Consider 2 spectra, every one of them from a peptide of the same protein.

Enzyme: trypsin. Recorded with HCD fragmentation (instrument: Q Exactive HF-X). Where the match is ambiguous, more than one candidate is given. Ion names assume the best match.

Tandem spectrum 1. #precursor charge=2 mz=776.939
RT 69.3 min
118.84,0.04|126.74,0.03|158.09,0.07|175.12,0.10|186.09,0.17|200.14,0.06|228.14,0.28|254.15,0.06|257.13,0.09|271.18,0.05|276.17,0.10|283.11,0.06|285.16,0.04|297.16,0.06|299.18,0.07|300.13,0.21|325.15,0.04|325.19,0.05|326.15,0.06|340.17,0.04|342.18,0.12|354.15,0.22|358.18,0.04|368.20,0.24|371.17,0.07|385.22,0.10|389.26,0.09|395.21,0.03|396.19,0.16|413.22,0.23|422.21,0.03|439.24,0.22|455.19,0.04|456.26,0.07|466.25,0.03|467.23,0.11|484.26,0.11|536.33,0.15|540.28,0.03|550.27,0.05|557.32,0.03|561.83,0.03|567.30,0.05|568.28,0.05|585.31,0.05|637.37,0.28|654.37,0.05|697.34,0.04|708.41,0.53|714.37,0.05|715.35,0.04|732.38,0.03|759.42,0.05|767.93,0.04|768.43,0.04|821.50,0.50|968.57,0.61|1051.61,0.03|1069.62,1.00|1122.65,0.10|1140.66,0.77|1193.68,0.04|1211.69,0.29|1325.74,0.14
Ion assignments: y1 +R = 175.12 | y2 +T = 276.17 | y3 +L = 389.26 | y4 +F = 536.33 | y5 +T = 637.37 | y6 +A = 708.41 | y7 +L = 821.50 | y8 +F = 968.57 | y9 +T = 1069.62 | y10 +A = 1140.66 | y11 +A = 1211.69 | y12 +N = 1325.74 | b3 +GGI = 228.14 | b4 +N = 342.18 | b5 +A = 413.22 | b6 +A = 484.26 | b7 +T = 585.31 | b8 +F = 732.38 | y1-NH3 = 158.09 | y9-H2O = 1051.61 | y10-H2O = 1122.65 | y10-H2O(2+) = 561.83 | y11-H2O = 1193.68 | y12-H2O(2+) = 654.37 | b4-NH3 = 325.15 | b5-H2O = 395.21 | b5-NH3 = 396.19 | b6-H2O = 466.25 | b6-NH3 = 467.23 | b7-H2O = 567.30 | b7-NH3 = 568.28 | b8-H2O = 714.37 | b8-NH3 = 715.35 | a3 = 200.14 | a5 = 385.22 | a6 = 456.26 | a7 = 557.32 | precursor-H2O(2+) = 767.93 | precursor-NH3(2+) = 768.43 | internal NA = 186.09 | internal NAA = 257.13 | internal GIN = 285.16 | internal INA = 299.18 | internal NAAT = 358.18
Sequence: GGINAATFLATFLTR
Confidence in the match: 99%
Alternative assignments: none found

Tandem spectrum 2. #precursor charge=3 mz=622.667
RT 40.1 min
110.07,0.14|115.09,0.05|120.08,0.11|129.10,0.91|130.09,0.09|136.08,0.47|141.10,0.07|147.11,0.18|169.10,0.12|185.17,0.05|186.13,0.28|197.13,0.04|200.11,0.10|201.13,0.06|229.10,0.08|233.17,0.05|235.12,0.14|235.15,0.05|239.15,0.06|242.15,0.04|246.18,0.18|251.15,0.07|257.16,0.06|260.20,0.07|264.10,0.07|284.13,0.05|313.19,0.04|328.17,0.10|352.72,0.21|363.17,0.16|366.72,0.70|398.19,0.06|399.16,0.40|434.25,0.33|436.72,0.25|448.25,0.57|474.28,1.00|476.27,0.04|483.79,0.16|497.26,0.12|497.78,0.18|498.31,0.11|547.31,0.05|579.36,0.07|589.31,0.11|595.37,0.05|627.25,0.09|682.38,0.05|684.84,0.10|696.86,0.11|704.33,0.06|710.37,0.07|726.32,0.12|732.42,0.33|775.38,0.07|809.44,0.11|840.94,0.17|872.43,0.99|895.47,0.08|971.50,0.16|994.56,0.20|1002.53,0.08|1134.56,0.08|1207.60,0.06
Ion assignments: y1 +K = 147.11 | y2 +V = 246.18 | y4 +PM = 474.28 | y5 +D = 589.31 | y7 +AD = 775.38 | y8 +P = 872.43 | y8(2+) = 436.72 | y9 +V = 971.50 | y10 +Y = 1134.56 | y12(2+) +PH = 684.84 | y15(2+) +AQL = 840.94 | b2 +GK = 186.13 | b3 +A = 257.16 | b5 +QL = 498.31 | b7 +PH = 732.42 | b7(2+) = 366.72 | b8(2+) +Y = 448.25 | b9 +V = 994.56 | b9(2+) = 497.78 | b13(2+) = 696.86 | y1-H2O = 129.10 | y1-NH3 = 130.09 | b2-NH3 = 169.10 | b3-H2O = 239.15 | b3-H2O(2+) = 120.08 | internal VP = 197.13 | internal AQ = 200.11 | internal PH = 235.12 | internal QL = 242.15 | internal PAD = 284.13 | internal AQL = 313.19 | internal PMV = 328.17 | internal PHY = 398.19 | internal PADD = 399.16 | internal QLPH = 476.27 | internal PHYV = 497.26 | internal PADDPM = 627.25 | Imm-H = 110.07 | Imm-Y = 136.08
Sequence: GKAQLPHYVPADDPMVK
Confidence in the match: 99%
Alternative assignments: none found

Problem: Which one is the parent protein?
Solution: Dipeptidase PepV (pepV, A0AAW9K5N3, Carnobacterium maltaromaticum).

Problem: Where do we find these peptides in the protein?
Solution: GGINAATFLATFLTR (274-288), GKAQLPHYVPADDPMVK (377-393).

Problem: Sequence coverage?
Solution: A total of 32 of 466 residues (7%).